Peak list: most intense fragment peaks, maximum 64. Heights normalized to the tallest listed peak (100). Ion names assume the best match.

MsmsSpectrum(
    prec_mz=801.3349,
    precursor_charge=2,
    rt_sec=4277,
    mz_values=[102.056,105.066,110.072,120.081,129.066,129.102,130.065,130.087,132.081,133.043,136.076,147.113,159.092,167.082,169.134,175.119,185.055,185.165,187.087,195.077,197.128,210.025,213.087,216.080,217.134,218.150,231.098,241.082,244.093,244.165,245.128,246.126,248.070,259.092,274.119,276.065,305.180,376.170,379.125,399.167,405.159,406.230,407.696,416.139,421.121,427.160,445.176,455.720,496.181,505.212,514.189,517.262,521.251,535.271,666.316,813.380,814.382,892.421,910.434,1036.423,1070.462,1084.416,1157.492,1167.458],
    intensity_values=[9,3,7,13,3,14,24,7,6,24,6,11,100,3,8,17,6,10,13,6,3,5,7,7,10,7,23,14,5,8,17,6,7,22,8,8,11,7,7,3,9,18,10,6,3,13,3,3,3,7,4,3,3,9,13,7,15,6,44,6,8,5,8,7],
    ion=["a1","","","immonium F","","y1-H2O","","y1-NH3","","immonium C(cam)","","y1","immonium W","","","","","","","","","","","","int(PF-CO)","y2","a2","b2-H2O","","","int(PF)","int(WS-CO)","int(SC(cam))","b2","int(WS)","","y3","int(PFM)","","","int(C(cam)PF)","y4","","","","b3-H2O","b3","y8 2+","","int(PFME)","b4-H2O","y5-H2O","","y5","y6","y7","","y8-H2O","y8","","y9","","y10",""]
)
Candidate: EEWSC(cam)PFMETSAK
Est. probability: 0.99
PTMs: carbamidomethylation on C5; Chemical formula: C69H100N16O24S2; Mass error: +0.9 ppm; Bonds covered: 11 of 12; Measured neutral mass: 1600.655 Da

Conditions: Source species: Homo sapiens. Experimental condition: material: primary macrophages; treatment: influenza A virus infection (H3N2 Udorn); time: 6 h; extract: phosphopeptide enrichment (iron affinity); method: Q Exactive positive DDA top10 HCD, 110 min gradient. MS2 fragmentation method: HCD.